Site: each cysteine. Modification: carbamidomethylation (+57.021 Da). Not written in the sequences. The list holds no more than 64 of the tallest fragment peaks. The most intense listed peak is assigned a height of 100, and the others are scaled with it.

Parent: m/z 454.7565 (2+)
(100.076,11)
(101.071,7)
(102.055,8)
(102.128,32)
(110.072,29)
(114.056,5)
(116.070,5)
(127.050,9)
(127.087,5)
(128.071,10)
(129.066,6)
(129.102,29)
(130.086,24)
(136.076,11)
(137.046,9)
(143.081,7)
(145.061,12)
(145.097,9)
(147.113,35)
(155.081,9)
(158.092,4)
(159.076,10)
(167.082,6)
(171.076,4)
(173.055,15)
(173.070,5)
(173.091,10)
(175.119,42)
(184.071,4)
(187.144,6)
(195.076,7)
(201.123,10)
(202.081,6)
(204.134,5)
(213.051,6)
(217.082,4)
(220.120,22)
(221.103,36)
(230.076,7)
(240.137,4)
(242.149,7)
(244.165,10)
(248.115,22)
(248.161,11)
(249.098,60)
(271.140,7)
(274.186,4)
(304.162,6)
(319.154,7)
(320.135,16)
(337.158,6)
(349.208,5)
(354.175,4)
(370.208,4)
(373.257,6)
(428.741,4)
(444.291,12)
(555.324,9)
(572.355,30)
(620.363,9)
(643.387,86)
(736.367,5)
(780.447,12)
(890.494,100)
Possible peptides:
#1 QHAQAVVR: 0.99
Modifications: none | Molecular formula: C38H65N15O11 | Precursor error: -0.4 ppm | Intensity explained: 39% | Bond coverage: 7 of 7 | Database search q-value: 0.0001 | From protein: Vacuolar proton pump subunit B (atp6v1ba, Q8QHA7) | Protein positions: 21-28 | Protein's organism: Danio rerio | Neutral mass: 907.498 Da
Identified fragments:
a1	101.071
H immonium	110.072
y1-NH3	158.092
y1	175.119
b2-H2O	248.115
b2-NH3	249.098
int AQA	271.140
y2	274.186
b3-H2O	319.154
b3-NH3	320.135
b3	337.158
int AQAV	370.208
y3	373.257
y4	444.291
y5-NH3	555.324
y5	572.355
y6	643.387
y7	780.447

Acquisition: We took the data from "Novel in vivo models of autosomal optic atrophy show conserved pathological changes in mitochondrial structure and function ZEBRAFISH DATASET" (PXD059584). Taxon: Danio rerio. Experimental condition: material: larval heads. The protein sample was treated with trypsin for digestion. The instrument was Q Exactive. Note that fragments of known charge are reported as if singly charged.